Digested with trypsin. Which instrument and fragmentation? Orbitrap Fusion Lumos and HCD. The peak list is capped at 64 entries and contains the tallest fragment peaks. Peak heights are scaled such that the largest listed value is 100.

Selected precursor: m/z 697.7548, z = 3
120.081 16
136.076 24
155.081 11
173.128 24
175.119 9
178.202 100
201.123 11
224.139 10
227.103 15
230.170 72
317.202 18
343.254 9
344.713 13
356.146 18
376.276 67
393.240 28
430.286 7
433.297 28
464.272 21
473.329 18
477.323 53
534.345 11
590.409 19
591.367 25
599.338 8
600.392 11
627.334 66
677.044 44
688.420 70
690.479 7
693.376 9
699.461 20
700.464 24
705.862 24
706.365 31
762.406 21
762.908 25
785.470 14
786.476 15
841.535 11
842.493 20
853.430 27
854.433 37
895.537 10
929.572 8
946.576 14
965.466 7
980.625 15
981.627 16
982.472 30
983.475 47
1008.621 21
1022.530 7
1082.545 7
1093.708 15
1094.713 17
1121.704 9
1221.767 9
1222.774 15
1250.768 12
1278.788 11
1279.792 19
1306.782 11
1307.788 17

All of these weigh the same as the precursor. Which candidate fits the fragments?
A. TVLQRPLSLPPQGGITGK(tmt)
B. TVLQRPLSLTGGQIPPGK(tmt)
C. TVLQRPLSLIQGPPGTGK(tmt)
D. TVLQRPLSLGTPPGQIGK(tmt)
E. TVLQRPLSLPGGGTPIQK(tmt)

C; TVLQRPLSLIQGPPGTGK(tmt).

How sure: high
Ions assigned:
376.276: y1
433.297: y2
534.345: y3
591.367: y4
688.420: y5
344.713: y5^2
785.470: y6
393.240: y6^2
842.493: y7
201.123: b2
895.537: b8
1008.621: b9
1121.704: b10
1306.782: b12
173.128: a2
980.625: a9
1093.708: a10
1278.788: a12
230.170: cleaved tag
981.627: a9 13C
1094.713: a10 13C
1307.788: b12 13C